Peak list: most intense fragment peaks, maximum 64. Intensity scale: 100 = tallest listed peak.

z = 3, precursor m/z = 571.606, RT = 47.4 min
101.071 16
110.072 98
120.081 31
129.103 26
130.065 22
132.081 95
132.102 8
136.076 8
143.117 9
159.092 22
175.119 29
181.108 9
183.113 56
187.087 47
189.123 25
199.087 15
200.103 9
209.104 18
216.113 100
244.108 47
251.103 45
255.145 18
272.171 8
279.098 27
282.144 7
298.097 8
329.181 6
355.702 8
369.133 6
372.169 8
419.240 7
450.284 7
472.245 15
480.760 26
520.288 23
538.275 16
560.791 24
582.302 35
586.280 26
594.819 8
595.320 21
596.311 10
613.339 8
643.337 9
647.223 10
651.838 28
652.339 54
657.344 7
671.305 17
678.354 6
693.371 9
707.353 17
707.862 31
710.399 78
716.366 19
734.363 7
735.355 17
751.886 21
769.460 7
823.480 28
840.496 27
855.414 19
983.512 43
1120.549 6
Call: GWDYAHC[Carbamidomethyl]LPYFRK (0.99)
Mods: carbamidomethylation on C7
Theoretical neutral mass: 1711.7929 Da
Matched intensity: 38%
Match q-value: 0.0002
From protein: Choline dehydrogenase, mitochondrial (CHDH, Q8NE62)
Protein positions: 157-169
Organism: Homo sapiens
Order not fixed by the main ion series: G1-W2, D3-Y4, F11-K13
Annotated peaks: [(216.113, "a2"), (110.072, "immonium H"), (710.399, "y5"), (244.108, "b2"), (983.512, "y7"), (120.081, "immonium F"), (823.480, "y6"), (129.103, "y1-H2O"), (560.791, "y8++"), (159.092, "immonium W"), (735.355, "y11++"), (596.311, "y9++"), (693.371, "y5-NH3"), (613.339, "y4"), (355.702, "y5++"), (136.076, "immonium Y"), (372.169, "int(YAH)"), (450.284, "y3"), (369.133, "int(AHC[Carbamidomethyl])")]

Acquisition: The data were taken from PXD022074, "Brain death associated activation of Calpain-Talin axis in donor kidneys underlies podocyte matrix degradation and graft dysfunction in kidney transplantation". Taxon: Homo sapiens. Recorded for this sample: run type: fraction series; material: kidney cortex biopsy, pooled; fraction: gel slice 12. The protease here was trypsin. Run on Q Exactive HF.